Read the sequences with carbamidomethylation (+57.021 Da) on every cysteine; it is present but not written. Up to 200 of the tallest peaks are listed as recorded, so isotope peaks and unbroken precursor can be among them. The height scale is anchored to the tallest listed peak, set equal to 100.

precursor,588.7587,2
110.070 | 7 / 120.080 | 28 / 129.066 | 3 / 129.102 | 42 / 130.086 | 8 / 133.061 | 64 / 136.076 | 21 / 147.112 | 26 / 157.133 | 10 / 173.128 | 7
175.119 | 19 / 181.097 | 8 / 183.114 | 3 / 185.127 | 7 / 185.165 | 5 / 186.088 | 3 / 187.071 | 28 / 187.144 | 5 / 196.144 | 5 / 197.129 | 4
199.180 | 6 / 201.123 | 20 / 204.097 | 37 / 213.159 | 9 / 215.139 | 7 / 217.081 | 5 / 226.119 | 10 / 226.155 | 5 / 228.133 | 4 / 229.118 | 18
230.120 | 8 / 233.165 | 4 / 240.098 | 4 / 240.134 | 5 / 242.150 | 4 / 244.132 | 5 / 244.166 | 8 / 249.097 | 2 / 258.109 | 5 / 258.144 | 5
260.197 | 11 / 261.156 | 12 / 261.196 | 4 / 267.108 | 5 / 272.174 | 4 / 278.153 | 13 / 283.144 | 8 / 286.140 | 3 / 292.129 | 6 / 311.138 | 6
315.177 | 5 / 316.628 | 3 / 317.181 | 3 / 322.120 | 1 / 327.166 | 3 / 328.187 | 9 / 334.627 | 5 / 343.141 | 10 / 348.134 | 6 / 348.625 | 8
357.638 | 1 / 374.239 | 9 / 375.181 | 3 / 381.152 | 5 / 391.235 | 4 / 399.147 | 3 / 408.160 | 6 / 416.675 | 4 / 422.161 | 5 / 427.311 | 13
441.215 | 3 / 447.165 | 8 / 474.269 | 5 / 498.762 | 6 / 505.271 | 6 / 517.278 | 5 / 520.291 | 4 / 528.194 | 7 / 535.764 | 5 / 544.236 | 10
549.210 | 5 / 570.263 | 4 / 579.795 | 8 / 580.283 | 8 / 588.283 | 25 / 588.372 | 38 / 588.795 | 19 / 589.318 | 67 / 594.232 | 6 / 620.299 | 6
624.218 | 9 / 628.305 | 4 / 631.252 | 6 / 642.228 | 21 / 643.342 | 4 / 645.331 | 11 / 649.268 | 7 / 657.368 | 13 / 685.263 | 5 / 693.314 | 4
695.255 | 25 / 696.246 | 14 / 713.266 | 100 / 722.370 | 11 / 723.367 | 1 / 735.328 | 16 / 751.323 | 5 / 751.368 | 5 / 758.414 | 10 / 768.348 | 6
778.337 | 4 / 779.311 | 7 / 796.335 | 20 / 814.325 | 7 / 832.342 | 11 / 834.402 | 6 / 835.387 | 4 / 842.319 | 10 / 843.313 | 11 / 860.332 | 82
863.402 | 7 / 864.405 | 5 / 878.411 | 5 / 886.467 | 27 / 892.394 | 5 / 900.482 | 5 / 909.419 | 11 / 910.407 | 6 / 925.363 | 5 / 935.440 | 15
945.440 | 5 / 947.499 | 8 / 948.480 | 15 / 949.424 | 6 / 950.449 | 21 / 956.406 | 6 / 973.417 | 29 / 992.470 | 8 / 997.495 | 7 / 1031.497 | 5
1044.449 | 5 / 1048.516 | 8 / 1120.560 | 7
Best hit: EHNM[+15.9949]NAFLAN
Assignment confidence: 99%
PTMs: oxidation on M4 | Error: -0.1 ppm | Intensity explained: 38% | Observed mass: 1175.503 Da
Explained peaks: 133.061 = y1 +N | 204.097 = y2 +A | 317.181 = y3 +L | 910.407 = y8 | 267.108 = b2 +EH | 381.152 = b3 +N | 642.228 = b5 +M[+15.9949]N | 713.266 = b6 +A | 860.332 = b7 +F | 973.417 = b8 +L | 1044.449 = b9 +A | 186.088 = y2-H2O | 187.071 = y2-NH3 | 249.097 = b2-H2O | 624.218 = b5-H2O | 649.268 = b6-CH4SO | 695.255 = b6-H2O | 696.246 = b6-NH3 | 348.134 = b6-H2O 2+ | 348.625 = b6-NH3 2+ | 796.335 = b7-CH4SO | 842.319 = b7-H2O | 843.313 = b7-NH3 | 422.161 = b7-NH3 2+ | 909.419 = b8-CH4SO | 832.342 = a7 | 157.133 = internal LA-CO | 185.127 = internal LA | 399.147 = internal HNM[+15.9949] | 447.165 = internal NM[+15.9949]NA | 110.070 = imm. H | 120.080 = imm. F

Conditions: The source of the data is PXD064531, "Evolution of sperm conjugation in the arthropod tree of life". The sample: organism: Cuerna striata; material: spermatostyles (pooled from several males); extract: SDS-PAGE gel slice, in-gel tryptic digest; fraction: gel slice 2. Protease used: trypsin. Note that the instrument was Orbitrap Fusion Lumos.